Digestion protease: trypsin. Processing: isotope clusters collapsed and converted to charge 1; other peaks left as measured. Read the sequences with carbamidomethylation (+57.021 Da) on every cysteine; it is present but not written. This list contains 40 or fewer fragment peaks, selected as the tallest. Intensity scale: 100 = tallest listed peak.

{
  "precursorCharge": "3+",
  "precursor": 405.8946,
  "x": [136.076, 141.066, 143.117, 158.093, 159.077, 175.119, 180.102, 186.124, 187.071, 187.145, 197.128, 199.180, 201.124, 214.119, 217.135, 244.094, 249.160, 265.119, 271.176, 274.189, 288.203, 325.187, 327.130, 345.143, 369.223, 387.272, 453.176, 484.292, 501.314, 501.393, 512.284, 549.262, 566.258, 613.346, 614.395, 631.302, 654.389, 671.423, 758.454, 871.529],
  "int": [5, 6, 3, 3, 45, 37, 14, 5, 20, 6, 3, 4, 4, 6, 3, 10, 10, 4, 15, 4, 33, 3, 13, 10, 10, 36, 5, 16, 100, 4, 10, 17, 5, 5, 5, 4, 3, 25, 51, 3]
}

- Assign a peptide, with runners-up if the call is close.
  DAGTISGLNVLR - 99%

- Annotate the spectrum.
  175.119  y1
288.203  y2
387.272  y3
501.314  y4
614.395  y5
671.423  y6
758.454  y7
871.529  y8
187.071  b2
244.094  b3
345.143  b4
158.093  y1-NH3
271.176  y2-NH3
484.292  y4-NH3
654.389  y6-NH3
327.130  b4-H2O
159.077  a2
186.124  internal-NV-CO
201.124  internal-IS
214.119  internal-NV

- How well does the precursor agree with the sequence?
  The theoretical m/z is 405.8946, which gives an error of +0.1 ppm.

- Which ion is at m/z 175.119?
  m/z: 175.119 | Ion: y1 | Description: the last residue (R), charge 1+

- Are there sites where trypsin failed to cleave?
  None.

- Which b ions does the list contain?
  b2, b3 and b4.